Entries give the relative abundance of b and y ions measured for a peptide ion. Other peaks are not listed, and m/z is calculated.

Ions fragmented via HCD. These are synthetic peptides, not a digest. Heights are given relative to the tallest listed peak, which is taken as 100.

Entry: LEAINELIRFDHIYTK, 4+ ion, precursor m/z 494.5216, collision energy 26
147.113 | 2 (y1)
243.134 | 26 (b2)
248.160 | 3 (y2)
314.171 | 4 (b3)
331.187 | 2 (y5++)
411.224 | 6 (y3)
516.944 | 8 (y12+++)
524.308 | 2 (y4)
540.285 | 4 (y8++)
541.298 | 1 (b5)
554.638 | 12 (y13+++)
578.318 | 32 (y14+++)
596.827 | 8 (y9++)
610.325 | 2 (b15+++)
621.332 | 4 (y15+++)
653.369 | 12 (y10++)
661.367 | 4 (y5)
717.891 | 16 (y11++)
726.386 | 2 (b12++)
774.912 | 100 (y12++)
831.454 | 11 (y13++)
866.973 | 2 (y14++)

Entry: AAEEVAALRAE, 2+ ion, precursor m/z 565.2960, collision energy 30
143.081 | 24 (b2)
148.060 | 2 (y1)
219.098 | 4 (y2)
272.124 | 17 (b3)
365.216 | 1 (y7++)
375.199 | 15 (y3)
401.167 | 25 (b4)
488.283 | 23 (y4)
500.235 | 8 (b5)
559.320 | 42 (y5)
571.272 | 4 (b6)
630.357 | 100 (y6)
642.309 | 3 (b7)
729.425 | 42 (y7)
858.468 | 26 (y8)
911.495 | 4 (b9)
987.511 | 12 (y9)
1058.548 | 1 (y10)

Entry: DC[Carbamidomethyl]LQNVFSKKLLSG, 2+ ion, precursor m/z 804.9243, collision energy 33
163.071 | 9 (y2)
276.065 | 100 (b2)
276.155 | 7 (y3)
389.149 | 29 (b3)
389.239 | 1 (y4)
517.208 | 11 (b4)
517.334 | 13 (y5)
546.824 | 2 (y10++)
610.854 | 4 (y11++)
631.250 | 11 (b5)
645.429 | 7 (y6)
667.350 | 16 (b11++)
723.892 | 12 (b12++)
730.319 | 17 (b6)
732.461 | 10 (y7)
747.411 | 5 (y13++)
767.408 | 3 (b13++)
877.387 | 2 (b7)
879.530 | 18 (y8)
964.419 | 1 (b8)
978.598 | 4 (y9)
1092.641 | 8 (y10)
1333.784 | 3 (y12)

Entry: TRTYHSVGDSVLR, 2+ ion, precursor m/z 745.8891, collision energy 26
175.119 | 32 (y1)
258.156 | 8 (b2)
359.204 | 3 (b3)
474.303 | 100 (y4)
485.259 | 4 (y9++)
509.241 | 4 (b9++)
522.267 | 2 (b4)
552.757 | 9 (b10++)
602.291 | 6 (b11++)
617.315 | 5 (y11++)
646.352 | 6 (y6)
658.833 | 6 (b12++)
659.326 | 7 (b5)
695.365 | 4 (y12++)
832.452 | 9 (y8)
845.426 | 3 (b7)
969.511 | 8 (y9)
1017.475 | 71 (b9)
1132.575 | 5 (y10)
1203.575 | 3 (b11)
1233.622 | 12 (y11)
1316.659 | 12 (b12)

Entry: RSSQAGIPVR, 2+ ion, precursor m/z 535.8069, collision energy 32
175.119 | 100 (y1)
244.140 | 4 (b2)
294.148 | 6 (b6++)
350.690 | 3 (b7++)
371.240 | 16 (y3)
399.217 | 5 (b8++)
530.268 | 6 (b5)
541.346 | 9 (y5)
587.290 | 14 (b6)
612.383 | 10 (y6)
700.374 | 73 (b7)
740.441 | 5 (y7)
827.473 | 16 (y8)
896.495 | 54 (b9)
914.505 | 32 (y9)

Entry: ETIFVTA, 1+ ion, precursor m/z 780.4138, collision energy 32
191.103 | 44 (y2)
231.098 | 48 (b2)
344.182 | 100 (b3)
491.250 | 55 (b4)
590.318 | 11 (b5)

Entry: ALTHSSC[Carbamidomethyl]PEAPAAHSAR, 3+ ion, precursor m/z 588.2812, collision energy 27
185.128 | 5 (b2)
271.146 | 5 (y5++)
333.188 | 5 (y3)
355.191 | 89 (y7++)
390.709 | 32 (y8++)
427.695 | 8 (b8++)
470.247 | 11 (y4)
492.216 | 29 (b9++)
503.757 | 13 (y10++)
527.735 | 21 (b10++)
541.284 | 13 (y5)
576.261 | 8 (b11++)
612.321 | 11 (y6)
627.288 | 5 (y12++)
670.804 | 13 (y13++)
709.374 | 100 (y7)
739.334 | 16 (y14++)
757.330 | 34 (b7)
780.411 | 21 (y8)
789.858 | 11 (y15++)
983.425 | 24 (b9)
1006.506 | 8 (y10)
1054.462 | 29 (b10)

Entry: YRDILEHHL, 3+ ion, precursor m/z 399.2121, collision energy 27
132.102 | 16 (y1)
136.078 | 7 (imm(Y))
203.614 | 4 (y3++)
218.103 | 7 (b3++)
268.135 | 3 (y4++)
269.161 | 52 (y2)
274.645 | 3 (b4++)
320.172 | 2 (b2)
324.677 | 11 (y5++)
381.219 | 4 (y6++)
406.220 | 28 (y3)
435.199 | 67 (b3)
464.238 | 4 (b7++)
516.783 | 3 (y8++)
532.767 | 9 (b8++)
535.262 | 44 (y4)
548.283 | 100 (b4)
648.346 | 15 (y5)
661.367 | 16 (b5)
790.409 | 5 (b6)
927.468 | 11 (b7)

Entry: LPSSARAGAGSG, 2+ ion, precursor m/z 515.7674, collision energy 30
163.071 | 2 (y2)
211.144 | 6 (b2)
220.093 | 1 (y3)
298.176 | 2 (b3)
459.225 | 100 (y11++)
478.251 | 2 (b11++)
575.290 | 1 (y7)
646.327 | 4 (y8)
733.359 | 10 (y9)
820.391 | 29 (y10)
868.464 | 1 (b10)
917.444 | 12 (y11)